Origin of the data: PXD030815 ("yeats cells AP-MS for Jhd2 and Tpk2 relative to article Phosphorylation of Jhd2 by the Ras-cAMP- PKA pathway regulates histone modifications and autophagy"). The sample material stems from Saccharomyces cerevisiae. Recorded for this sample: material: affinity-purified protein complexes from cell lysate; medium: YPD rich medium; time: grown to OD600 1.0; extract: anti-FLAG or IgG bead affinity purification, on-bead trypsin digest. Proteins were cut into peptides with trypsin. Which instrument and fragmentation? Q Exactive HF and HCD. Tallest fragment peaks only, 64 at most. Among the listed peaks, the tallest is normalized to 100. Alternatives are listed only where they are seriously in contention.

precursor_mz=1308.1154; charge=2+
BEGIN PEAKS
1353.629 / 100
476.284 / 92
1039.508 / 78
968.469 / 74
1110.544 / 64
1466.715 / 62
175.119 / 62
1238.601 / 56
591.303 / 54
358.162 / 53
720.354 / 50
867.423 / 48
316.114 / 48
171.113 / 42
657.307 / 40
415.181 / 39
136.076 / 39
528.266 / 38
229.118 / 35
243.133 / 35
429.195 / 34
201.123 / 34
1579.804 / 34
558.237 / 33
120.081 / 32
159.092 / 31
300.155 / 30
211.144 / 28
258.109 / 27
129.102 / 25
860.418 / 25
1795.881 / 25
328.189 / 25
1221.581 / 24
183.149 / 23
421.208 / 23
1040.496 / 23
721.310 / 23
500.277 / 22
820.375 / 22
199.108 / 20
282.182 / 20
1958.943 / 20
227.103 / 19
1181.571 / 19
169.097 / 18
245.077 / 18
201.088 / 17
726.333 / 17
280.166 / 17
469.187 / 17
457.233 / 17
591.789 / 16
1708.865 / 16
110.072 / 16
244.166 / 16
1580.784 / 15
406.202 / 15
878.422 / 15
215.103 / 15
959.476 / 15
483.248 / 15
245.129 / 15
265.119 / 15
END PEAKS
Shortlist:
- VAEDLEYSELLDQAATFEDSTLR	0.99
Mods: none
Bond coverage: 17 of 22
Taxon: Saccharomyces cerevisiae
Precursor neutral mass: 2614.216 Da
Order not shown by the fragments: V1-A2, S8-E9, E18-D19, S20-L22
Fragment annotation: 120.081 = Imm-F, 136.076 = Imm-Y, 171.113 = b2+, 175.119 = y1+, 201.088 = int AE, 201.123 = int DL-CO, 229.118 = int DL, 243.133 = int LE, 245.077 = int ED, 300.155 = b3+, 316.114 = int AED, 358.162 = int EDL, 415.181 = b4+, 476.284 = y4+, 528.266 = b5+, 657.307 = b6+, 720.354 = y6+, 820.375 = b7+, 867.423 = y7+, 968.469 = y8+, 1039.508 = y9+, 1110.544 = y10+, 1221.581 = y11-NH3+, 1238.601 = y11+, 1353.629 = y12+, 1466.715 = y13+, 1579.804 = y14+, 1795.881 = y16+, 1958.943 = y17+